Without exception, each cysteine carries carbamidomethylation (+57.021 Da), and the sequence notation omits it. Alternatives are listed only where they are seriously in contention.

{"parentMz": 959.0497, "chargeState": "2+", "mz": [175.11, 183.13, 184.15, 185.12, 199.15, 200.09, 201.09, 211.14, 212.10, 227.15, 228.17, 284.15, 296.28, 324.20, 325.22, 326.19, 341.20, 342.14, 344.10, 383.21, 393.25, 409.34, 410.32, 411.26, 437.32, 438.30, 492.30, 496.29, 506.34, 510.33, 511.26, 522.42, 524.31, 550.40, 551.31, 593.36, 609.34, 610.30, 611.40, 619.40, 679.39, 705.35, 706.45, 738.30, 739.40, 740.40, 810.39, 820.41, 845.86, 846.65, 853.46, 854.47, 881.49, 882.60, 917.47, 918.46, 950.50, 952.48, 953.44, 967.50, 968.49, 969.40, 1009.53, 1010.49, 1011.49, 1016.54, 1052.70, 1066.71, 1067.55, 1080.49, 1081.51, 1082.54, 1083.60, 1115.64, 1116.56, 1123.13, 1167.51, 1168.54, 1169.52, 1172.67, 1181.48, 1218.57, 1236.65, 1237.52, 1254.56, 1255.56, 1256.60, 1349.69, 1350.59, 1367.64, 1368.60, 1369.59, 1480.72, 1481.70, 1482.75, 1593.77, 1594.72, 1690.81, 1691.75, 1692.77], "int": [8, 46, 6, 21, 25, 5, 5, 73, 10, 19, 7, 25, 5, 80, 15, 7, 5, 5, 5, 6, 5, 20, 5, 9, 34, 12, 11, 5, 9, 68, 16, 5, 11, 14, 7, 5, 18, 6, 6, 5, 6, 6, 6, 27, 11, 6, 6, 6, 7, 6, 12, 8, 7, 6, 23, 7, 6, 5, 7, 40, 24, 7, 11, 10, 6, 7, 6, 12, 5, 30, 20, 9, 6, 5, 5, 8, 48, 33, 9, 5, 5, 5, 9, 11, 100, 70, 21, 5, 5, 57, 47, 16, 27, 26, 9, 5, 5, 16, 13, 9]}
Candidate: LIPLLLSSLNDEVPEVR(+10) - confident, 99%
Monoisotopic mass: 1916.0858 Da; Error: -0.5 ppm; Intensity explained: 65%; Backbone bonds with an ion: 14 of 16; From protein: Dynein axonemal assembly factor 5 (DNAAF5, Q86Y56); Protein's organism: Homo sapiens; Neutral mass: 1916.085 Da
Ion assignments:
y11: 1254.56
b3: 324.20
y11 M+1: 1255.56
y4: 510.33
y12: 1367.64
y10: 1167.51
y12 M+1: 1368.60
y8: 967.50
b4: 437.32
y10 M+1: 1168.54
y9: 1080.49
y13: 1480.72
y6: 738.30
y13 M+1: 1481.70
y2: 284.15
a2: 199.15
y8 M+1: 968.49
y1: 185.12
a4: 409.34
y9 M+1: 1081.51
b2: 227.15
y5: 609.34
y15: 1690.81
y4 M+1: 511.26
b5: 550.40
y15 M+1: 1691.75
y7: 853.46
b4 M+1: 438.30
y4-H2O: 492.30
y6 M+1: 739.40
y11-NH3: 1237.52
y11-H2O: 1236.65
y7 M+1: 854.47
y15 2+: 845.86
y5 M+1: 610.30
a5: 522.42
y12-NH3: 1350.59
y14: 1593.77
y14 M+1: 1594.72
a3: 296.28
y12-H2O: 1349.69

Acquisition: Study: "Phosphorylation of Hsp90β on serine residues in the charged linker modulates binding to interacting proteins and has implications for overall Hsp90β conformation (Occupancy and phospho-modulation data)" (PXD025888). Species of origin: Homo sapiens. Mass spectrometer: Orbitrap Fusion. Fragment masses are of low resolution, good to about 0.5 m/z.